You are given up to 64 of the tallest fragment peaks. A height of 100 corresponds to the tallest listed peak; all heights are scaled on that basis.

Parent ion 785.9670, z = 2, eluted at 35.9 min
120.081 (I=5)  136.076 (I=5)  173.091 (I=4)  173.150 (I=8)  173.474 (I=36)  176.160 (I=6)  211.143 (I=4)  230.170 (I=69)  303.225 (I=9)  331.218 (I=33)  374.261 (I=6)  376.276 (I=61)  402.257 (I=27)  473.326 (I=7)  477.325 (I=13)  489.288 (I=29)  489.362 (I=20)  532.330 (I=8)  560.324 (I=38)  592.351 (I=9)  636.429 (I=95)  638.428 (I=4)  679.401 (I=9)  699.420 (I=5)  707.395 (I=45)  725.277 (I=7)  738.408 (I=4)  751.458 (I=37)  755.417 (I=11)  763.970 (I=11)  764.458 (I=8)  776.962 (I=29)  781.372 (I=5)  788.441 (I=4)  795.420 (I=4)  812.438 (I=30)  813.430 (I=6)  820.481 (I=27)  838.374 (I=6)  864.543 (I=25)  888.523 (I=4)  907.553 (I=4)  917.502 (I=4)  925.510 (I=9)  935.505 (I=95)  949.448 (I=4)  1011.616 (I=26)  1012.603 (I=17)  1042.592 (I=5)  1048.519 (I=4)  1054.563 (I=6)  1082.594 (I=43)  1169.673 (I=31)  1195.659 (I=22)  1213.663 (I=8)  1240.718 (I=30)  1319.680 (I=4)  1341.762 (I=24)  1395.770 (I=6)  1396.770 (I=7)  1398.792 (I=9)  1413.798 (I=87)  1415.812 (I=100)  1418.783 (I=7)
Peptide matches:
1. [TMT6plex]-TASAFLDFLK[TMT6plex]	confident
Modified residues: a TMT 6/10/11-plex tag on the N-terminus and a TMT 6/10/11-plex tag on K10 | Calculated monoisotopic mass: 1569.9172 Da | Mass error: +1.4 ppm | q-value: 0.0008 | Protein match: protein disulfide-isomerase (CHLRE_01g033550v5, A8HQT1) | Residues: 135-144 | Species: Chlamydomonas reinhardtii | Precursor neutral mass: 1569.919 Da | Stretches of unproven order: none
Labelled peaks: [(935.505, "b7"), (636.429, "y3"), (230.170, "cleaved tag"), (376.276, "y1"), (707.395, "b5"), (560.324, "b4"), (751.458, "y4"), (331.218, "b1"), (1169.673, "y8"), (1240.718, "y9"), (776.962, "prec-H2O^2"), (489.288, "b3"), (402.257, "b2"), (820.481, "b6"), (1011.616, "y6"), (864.543, "y5"), (1195.659, "b9"), (489.362, "y2"), (679.401, "a5"), (303.225, "a1"), (532.330, "a4"), (374.261, "a2"), (120.081, "imm F"), (917.502, "b7-H2O")]

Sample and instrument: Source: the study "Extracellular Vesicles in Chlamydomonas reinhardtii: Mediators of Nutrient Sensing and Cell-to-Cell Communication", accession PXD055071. Sample organism: Chlamydomonas reinhardtii. Conditions of this sample: material: extracellular vesicles from culture medium. Protein cleavage by trypsin. The instrument was Orbitrap Fusion, and the fragmentation method was HCD.